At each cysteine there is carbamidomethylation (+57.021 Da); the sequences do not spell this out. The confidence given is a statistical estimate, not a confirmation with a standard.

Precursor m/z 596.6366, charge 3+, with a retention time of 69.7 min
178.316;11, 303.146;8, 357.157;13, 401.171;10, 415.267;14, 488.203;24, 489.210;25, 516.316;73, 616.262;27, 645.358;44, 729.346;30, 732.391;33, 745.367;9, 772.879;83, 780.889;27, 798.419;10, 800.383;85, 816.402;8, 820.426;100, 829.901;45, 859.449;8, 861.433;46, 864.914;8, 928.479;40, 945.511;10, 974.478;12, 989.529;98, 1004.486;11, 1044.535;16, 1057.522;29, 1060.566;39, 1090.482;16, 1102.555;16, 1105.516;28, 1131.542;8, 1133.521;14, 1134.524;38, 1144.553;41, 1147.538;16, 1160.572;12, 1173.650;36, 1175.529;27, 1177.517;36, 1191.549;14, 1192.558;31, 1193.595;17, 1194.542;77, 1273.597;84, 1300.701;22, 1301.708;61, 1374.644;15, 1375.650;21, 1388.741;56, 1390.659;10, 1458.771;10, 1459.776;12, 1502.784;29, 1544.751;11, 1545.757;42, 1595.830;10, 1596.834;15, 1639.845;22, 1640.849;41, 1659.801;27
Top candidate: LNAVTESEKALQSNHF [near certain]
Elemental formula: C77H122N22O27 | Calculated monoisotopic mass: 1786.8850 Da | Error: +1.7 ppm | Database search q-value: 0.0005 | Order not shown by the fragments: A3-V4
Labelled peaks:
y2: 303.146
z3: 401.171
c4: 415.267
z4: 488.203
z4+1: 489.210
c5: 516.316
z5: 616.262
c6: 645.358
z6: 729.346
c7: 732.391
y6: 745.367
z14^2+: 772.879
y14^2+: 780.889
z7: 800.383
y7: 816.402
c15^2+: 820.426
z15^2+: 829.901
c8: 861.433
z8: 928.479
c9: 989.529
z9: 1057.522
c10: 1060.566
z10: 1144.553
y10: 1160.572
c11: 1173.650
z11: 1273.597
c12-1: 1300.701
c12: 1301.708
z12: 1374.644
z12+1: 1375.650
c13: 1388.741
y12: 1390.659
c14: 1502.784
z14: 1544.751
z14+1: 1545.757
c15: 1639.845
c15 iso1: 1640.849
z15+1: 1659.801

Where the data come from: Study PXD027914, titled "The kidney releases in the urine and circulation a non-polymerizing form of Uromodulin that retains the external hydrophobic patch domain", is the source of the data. Sample source (organism): Homo sapiens. The sample: method: Orbitrap Fusion Lumos, chymotrypsin digest, EThcD. Protease for the digest: chymotrypsin. Fragmentation method: EThcD.